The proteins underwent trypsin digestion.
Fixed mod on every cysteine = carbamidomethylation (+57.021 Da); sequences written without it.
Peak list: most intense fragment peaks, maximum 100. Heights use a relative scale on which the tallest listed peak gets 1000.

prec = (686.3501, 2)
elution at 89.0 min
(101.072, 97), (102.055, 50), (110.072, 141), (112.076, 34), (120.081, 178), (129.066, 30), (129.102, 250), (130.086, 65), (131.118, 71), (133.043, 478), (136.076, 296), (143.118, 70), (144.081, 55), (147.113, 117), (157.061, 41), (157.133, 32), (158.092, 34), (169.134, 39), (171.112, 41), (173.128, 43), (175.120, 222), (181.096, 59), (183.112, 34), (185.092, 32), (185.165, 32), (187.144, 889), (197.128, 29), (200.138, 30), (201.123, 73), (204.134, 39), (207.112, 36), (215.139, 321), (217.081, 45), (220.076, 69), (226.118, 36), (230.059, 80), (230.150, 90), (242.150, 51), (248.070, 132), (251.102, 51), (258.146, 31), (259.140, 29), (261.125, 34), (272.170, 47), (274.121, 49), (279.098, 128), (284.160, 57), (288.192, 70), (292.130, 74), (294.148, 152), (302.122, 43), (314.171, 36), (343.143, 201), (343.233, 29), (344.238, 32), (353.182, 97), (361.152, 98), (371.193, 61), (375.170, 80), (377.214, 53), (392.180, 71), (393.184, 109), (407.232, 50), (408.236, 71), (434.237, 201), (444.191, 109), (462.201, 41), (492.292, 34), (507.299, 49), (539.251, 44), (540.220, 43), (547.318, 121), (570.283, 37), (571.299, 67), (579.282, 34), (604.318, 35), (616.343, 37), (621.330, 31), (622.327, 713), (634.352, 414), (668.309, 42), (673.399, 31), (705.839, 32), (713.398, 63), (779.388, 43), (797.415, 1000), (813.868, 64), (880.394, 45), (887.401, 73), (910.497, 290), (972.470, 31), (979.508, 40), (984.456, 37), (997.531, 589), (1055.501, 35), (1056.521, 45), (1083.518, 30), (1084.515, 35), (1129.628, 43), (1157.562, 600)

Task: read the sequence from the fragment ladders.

Charge 2+ and m/z 686.3501 put the neutral mass of the precursor at 1370.686 Da.

y ladder as read from the C-terminus, with water plus a proton (19.018) as the base:
y1 175.120: +156.102 = R
y3 377.214: +202.094 = possibly A + M, or T + T
y4 434.237: +57.023 = G
y5 547.318: +113.081 = L/I
y6 634.352: +87.034 = S
y7 797.415: +163.063 = Y
y8 910.497: +113.082 = L/I
y9 997.531: +87.034 = S
y10 1157.562: +160.031 = C(+57.02)
Remaining mass between the last y ion and MH+: 214.13 = possibly L/I + T

With a proton (1.007) as the starting point, the b ladder from the N-terminus reads:
b2 215.139: +214.132 = possibly L/I + T
b3 375.170: +160.031 = C(+57.02)
b4 462.201: +87.031 = S

That gives [gap 214.132]CSLYSLG[gap 202.094]R; these steps do not settle the rest. Each L may be isoleucine.

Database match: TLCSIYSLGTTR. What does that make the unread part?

TL weighs 214.132, for the gap of 214.132.
TT weighs 202.095, for the gap of 202.094.
Its calculated mass is 1370.686 Da, and the precursor gives 1370.686.

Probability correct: 99%
Peak labels:
m/z 797.415: y7
m/z 187.144: a2
m/z 1157.562: y10
m/z 997.531: y9
m/z 133.043: imm(C(cam))
m/z 634.352: y6
m/z 215.139: b2
m/z 136.076: imm(Y)
m/z 910.497: y8
m/z 175.120: y1
m/z 343.143: internal-LCS-H2O
m/z 434.237: y4
m/z 248.070: internal-CS
m/z 547.318: y5
m/z 444.191: b4-H2O
m/z 361.152: internal-LCS
m/z 230.059: internal-CS-H2O
m/z 375.170: b3
m/z 201.123: internal-SI
m/z 143.118: internal-LG-CO
m/z 220.076: internal-CS-CO
m/z 377.214: y3
m/z 251.102: internal-YS
m/z 274.121: internal-LC
m/z 173.128: internal-SI-CO
m/z 462.201: b4
m/z 171.112: internal-LG
m/z 616.343: y6-H2O
m/z 570.283: y10-H2O^2
m/z 183.112: internal-SI-H2O
m/z 579.282: y10^2
m/z 158.092: y1-NH3
m/z 258.146: internal-SLG
m/z 259.140: y2-NH3
m/z 197.128: b2-H2O